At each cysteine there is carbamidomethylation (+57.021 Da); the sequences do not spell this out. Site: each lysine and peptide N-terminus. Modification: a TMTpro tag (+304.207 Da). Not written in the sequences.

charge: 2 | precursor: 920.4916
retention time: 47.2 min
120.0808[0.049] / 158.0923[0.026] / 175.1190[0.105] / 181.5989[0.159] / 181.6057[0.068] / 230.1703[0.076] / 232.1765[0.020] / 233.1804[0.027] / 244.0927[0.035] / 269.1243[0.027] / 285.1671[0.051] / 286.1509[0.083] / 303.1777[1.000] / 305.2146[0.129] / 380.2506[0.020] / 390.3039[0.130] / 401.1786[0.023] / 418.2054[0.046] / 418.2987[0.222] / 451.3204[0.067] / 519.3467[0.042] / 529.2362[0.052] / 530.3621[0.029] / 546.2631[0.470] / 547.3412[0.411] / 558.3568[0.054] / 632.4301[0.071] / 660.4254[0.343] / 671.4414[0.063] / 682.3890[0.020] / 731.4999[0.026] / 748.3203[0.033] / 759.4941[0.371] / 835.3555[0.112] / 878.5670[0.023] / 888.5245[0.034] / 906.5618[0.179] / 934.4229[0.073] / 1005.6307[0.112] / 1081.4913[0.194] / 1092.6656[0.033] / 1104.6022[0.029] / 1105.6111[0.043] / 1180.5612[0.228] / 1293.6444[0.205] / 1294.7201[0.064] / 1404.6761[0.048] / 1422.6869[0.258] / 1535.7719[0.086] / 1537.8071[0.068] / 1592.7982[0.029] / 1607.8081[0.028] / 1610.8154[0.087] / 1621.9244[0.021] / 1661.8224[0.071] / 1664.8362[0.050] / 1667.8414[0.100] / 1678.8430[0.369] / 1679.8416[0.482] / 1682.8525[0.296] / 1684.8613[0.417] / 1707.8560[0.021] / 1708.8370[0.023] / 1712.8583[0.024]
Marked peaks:
ion	m/z
y(1) +R	175.1190
y(2) +Q	303.1777
y(3) +D	418.2054
y(4) +Q	546.2631
y(6) +SD	748.3203
y(7) +S	835.3555
y(8) +V	934.4229
y(9) +F	1081.4913
y(10) +V	1180.5612
y(11) +I	1293.6444
y(12) +E	1422.6869
b(1) +L	418.2987
b(2) +E	547.3412
b(3) +I	660.4254
b(4) +V	759.4941
b(5) +F	906.5618
b(6) +V	1005.6307
b(7) +S	1092.6656
b(9) +SD	1294.7201
b(11) +QD	1537.8071
y(1)-NH3	158.0923
y(2)-H2O	285.1671
y(2)-NH3	286.1509
y(3)-NH3	401.1786
y(4)-NH3	529.2362
y(12)-H2O	1404.6761
a(1)	390.3039
a(2)	519.3467
a(3)	632.4301
a(4)	731.4999
a(5)	878.5670
int(DQ)	244.0927
imm(F)	120.0808
cleaved tag	305.2146
Sequence: LEIVFVSSDQDQR, probability 99%
Modifications: only the fixed ones
Monoisotopic mass: 1838.9699 Da
Matched intensity: 65%
Bond coverage: 11 of 12
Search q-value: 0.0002
Protein match: Nucleoredoxin (Nxn, P97346)
Residues: 86-98
Taxon: Mus musculus
Measured neutral mass: 1838.969 Da

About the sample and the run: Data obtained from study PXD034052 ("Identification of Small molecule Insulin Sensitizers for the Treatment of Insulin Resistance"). The material is from Mus musculus. Sample conditions: multiplex: pooled TMTpro-16plex channels of mixed experimental conditions. The proteins were cleaved with trypsin. Which instrument and fragmentation? Orbitrap Eclipse and HCD.